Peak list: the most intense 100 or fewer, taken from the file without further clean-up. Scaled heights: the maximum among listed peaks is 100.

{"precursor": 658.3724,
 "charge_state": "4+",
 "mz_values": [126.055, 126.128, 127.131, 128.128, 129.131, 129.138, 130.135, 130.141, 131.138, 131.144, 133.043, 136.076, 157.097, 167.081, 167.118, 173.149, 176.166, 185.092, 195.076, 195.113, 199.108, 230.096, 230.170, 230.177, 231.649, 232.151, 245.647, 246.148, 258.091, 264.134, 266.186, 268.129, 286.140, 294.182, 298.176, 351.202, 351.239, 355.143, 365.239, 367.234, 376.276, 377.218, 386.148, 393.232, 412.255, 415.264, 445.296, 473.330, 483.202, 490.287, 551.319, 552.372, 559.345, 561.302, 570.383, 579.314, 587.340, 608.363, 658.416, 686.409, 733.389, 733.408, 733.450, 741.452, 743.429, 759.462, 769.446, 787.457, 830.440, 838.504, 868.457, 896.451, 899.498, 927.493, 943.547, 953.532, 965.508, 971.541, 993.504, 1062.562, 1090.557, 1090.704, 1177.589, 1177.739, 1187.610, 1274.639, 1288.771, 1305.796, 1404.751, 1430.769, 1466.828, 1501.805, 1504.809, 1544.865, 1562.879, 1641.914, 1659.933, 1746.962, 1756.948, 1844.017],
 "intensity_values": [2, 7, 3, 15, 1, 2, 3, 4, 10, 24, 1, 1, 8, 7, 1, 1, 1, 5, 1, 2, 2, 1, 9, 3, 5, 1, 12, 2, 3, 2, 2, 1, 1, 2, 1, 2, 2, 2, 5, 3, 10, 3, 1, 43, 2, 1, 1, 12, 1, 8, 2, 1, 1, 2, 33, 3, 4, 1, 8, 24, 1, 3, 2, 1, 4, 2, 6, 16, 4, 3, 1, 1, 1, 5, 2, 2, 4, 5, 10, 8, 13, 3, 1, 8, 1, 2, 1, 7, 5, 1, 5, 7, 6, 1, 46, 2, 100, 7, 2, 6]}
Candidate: [+229.1629]-YPPVTPSPPC[+57.0215]QSK[+229.1629]YPPK[+229.1629], 99%
PTMs: a TMT 6/10/11-plex tag on the N-terminus, carbamidomethylation on C10, a TMT 6/10/11-plex tag on K13 and a TMT 6/10/11-plex tag on K17
Monoisotopic mass: 2629.4547 Da
Error: +2.2 ppm
Explained intensity: 81%
Bond coverage: 15 of 16
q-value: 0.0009
Taxon: Homo sapiens
Labelled peaks: 126.128 = reporter ion, 127.131 = reporter ion, 128.128 = reporter ion, 129.131 = reporter ion, 129.138 = reporter ion, 130.135 = reporter ion, 130.141 = reporter ion, 131.138 = reporter ion, 131.144 = reporter ion, 133.043 = immonium C(cam), 136.076 = immonium Y, 157.097 = internal-PS-CO, 167.081 = internal-PS-H2O, 167.118 = internal-PP-CO, 185.092 = internal-PS, 195.113 = internal-PP, 199.108 = internal-TP, 230.096 = internal-PC[+57.0215]-CO, 230.170 = tag ion, 258.091 = internal-PC[+57.0215], 268.129 = internal-TPS-H2O, 286.140 = internal-TPS, 294.182 = internal-PPV, 298.176 = internal-PVT, 355.143 = internal-PPC[+57.0215], 365.239 = a1, 376.276 = y1, 386.148 = internal-PC[+57.0215]Q, 393.232 = b1, 445.296 = internal-SK[+229.1629], 473.330 = y2, 483.202 = internal-PPC[+57.0215]Q, 490.287 = b2, 552.372 = y3-H2O, 559.345 = a3, 570.383 = y3, 579.314 = internal-PPVTPS, 587.340 = b3, 608.363 = internal-SK[+229.1629]Y, 658.416 = a4, 686.409 = b4, 733.389 = internal-C[+57.0215]QSK[+229.1629], 733.450 = y4, 759.462 = a5, 769.446 = b5-H2O, 787.457 = b5, 830.440 = internal-PC[+57.0215]QSK[+229.1629], 927.493 = internal-PPC[+57.0215]QSK[+229.1629], 943.547 = a7, 953.532 = b7-H2O, 971.541 = b7, 993.504 = internal-PC[+57.0215]QSK[+229.1629]Y, 1090.704 = y5, 1177.739 = y6, 1288.771 = y7-NH3, 1305.796 = y7, 1544.865 = y9-H2O, 1562.879 = y9, 1641.914 = y10-H2O, 1659.933 = y10, 1746.962 = y11, 1844.017 = y12

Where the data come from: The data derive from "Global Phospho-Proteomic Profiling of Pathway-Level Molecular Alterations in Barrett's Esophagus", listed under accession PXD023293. The sample under study is from Homo sapiens. Sample details: material: esophageal biopsy; multiplexed: Barrett's esophagus, paired adjacent normal and non-Barrett's control biopsies. The peptides result from digestion with trypsin. Spectra were acquired on Q Exactive HF-X. Fragment m/z values are singly charged equivalents where a charge could be assigned, and as recorded otherwise.